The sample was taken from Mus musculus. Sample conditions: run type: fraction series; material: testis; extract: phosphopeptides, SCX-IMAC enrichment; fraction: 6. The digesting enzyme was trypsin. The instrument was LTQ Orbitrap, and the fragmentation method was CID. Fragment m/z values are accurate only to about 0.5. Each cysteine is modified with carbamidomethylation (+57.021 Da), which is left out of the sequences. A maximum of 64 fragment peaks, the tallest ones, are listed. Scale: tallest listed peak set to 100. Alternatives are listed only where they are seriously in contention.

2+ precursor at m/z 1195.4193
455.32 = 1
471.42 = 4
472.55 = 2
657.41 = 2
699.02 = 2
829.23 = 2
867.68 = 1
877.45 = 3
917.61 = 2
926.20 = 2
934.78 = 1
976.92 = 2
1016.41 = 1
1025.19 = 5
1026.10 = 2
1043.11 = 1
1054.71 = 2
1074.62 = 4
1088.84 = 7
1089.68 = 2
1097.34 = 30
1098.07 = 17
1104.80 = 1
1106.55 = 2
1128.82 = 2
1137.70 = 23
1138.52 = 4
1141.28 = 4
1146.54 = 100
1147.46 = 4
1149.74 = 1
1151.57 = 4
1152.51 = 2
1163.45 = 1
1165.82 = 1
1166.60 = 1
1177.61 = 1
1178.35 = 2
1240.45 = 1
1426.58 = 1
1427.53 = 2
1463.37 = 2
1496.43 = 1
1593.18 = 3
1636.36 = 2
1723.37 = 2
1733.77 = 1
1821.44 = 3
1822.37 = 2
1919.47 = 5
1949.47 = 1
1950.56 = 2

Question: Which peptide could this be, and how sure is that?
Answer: IET[+79.9663]DEES[+79.9663]CDNAHGDADQPAR - almost certain

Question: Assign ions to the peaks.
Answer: 471.42 -> y4, 829.23 -> y8, 1151.57 -> y11 +NAH, 926.20 -> y16^2, 1074.62 -> y18^2 +T[+79.9663]D, 1919.47 -> b16, 877.45 -> y16-H3PO4^2, 1025.19 -> y18-H3PO4^2, 1141.28 -> b9-H3PO4, 1463.37 -> b12-H3PO4, 1821.44 -> b16-H3PO4, 1949.47 -> b17-H3PO4, 1146.54 -> prec-H3PO4^2, 1152.51 -> y11 13C, 1822.37 -> b16-H3PO4 13C, 1950.56 -> b17-H3PO4 13C

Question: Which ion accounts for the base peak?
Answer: You are looking at prec-H3PO4^2 at m/z 1146.54, which corresponds to the whole peptide after loss of phosphoric acid.